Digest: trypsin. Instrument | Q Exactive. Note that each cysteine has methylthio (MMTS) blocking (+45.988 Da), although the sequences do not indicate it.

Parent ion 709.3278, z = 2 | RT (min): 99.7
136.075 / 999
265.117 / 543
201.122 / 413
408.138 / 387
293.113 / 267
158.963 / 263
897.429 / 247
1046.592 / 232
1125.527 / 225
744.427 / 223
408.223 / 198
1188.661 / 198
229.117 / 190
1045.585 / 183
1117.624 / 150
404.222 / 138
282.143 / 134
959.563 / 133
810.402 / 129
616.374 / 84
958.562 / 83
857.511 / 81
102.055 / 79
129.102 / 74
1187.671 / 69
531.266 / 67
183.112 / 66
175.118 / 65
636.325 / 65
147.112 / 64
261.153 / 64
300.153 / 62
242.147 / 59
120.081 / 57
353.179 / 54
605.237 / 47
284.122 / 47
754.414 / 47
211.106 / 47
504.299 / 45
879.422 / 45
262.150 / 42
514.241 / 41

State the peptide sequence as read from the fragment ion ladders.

The neutral mass of the precursor (m/z 709.3278, 2+) is 1416.641 Da.

y series, read from the C-terminus, beginning at water plus a proton (19.018):
y1 147.112: +128.094 = K
y2 261.153: +114.041 = N
y3 408.223: +147.070 = F
y5 636.325: +228.102 = possibly D + L/I, or E + V, or M + P, or N + N (order not shown)
y7 810.402: +174.077 = possibly S + S
y8 897.429: +87.027 = S
y10 1125.527: +228.098 = possibly D + L/I, or E + V, or M + P, or N + N (order not shown)
How far from the last y ion to MH+? 292.12 = possibly E + Y (order not shown)

b-ion ladder, read starting at the N-terminus, from a single proton (1.007):
b2 293.113: +292.106 = possibly E + Y (order not shown)
b3 408.138: +115.025 = D

The complement of y 897.429 lies 113.09 from b 408.138: L/I

What the steps support is <gap 292.106>DLS<gap 174.077><gap 228.102>FNK; they leave the rest open. I and L are not distinguished.

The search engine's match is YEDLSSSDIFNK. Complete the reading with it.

YE weighs 292.106, for the gap of 292.106.
SS weighs 174.064, for the gap of 174.077.
DI weighs 228.111, for the gap of 228.102.
Whole peptide: calculated 1416.641 Da, measured 1416.641.

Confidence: high
Interpreted peaks: 102.055 E immonium, 120.081 F immonium, 129.102 y1-H2O+, 136.075 Y immonium, 147.112 y1+, 183.112 internal LS-H2O, 201.122 internal LS, 229.117 internal DL, 261.153 y2+, 265.117 a2+, 293.113 b2+, 353.179 y6-H2O++, 408.138 b3+, 408.223 y3+, 636.325 y5+, 810.402 y7+, 879.422 y8-H2O+, 897.429 y8+, 1125.527 y10+